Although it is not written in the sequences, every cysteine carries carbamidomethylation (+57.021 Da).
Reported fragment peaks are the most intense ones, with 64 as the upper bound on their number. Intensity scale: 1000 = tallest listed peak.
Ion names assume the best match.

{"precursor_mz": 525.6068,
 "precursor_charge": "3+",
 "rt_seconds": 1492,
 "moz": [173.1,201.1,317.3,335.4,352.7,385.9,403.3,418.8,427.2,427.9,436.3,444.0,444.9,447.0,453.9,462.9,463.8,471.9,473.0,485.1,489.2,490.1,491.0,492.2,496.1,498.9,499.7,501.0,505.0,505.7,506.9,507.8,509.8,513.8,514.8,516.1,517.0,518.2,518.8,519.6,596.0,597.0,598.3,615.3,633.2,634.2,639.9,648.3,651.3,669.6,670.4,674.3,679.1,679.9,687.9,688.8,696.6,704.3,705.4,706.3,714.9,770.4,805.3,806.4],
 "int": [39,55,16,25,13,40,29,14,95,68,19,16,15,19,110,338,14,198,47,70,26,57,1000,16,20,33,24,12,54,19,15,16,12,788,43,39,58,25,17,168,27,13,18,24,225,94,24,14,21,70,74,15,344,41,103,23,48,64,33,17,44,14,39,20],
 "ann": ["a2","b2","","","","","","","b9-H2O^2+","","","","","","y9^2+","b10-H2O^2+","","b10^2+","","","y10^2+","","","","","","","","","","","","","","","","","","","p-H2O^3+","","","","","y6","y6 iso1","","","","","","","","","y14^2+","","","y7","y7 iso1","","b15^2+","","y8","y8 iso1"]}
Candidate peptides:
* TVGVQLATTADN[Deamidated]GAQK, 95%
PTMs: deamidation on N12 | Chemical formula: C65H111N19O26 | Calculated monoisotopic mass: 1573.7948 Da | Cleavages seen: 7 of 15 | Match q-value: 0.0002

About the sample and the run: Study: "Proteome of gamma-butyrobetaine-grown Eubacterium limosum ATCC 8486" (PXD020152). Species sampled: Eubacterium limosum. Sample details: strain: ATCC 8486; genome: CP019962.1; material: cells; treatment: gamma-butyrobetaine as growth substrate; dose: 50 mM; medium: defined anaerobic low salt medium. Peptides were generated by digestion with trypsin. Instrument = Orbitrap Fusion. Fragments were measured at unit resolution, so match them within 0.5 m/z.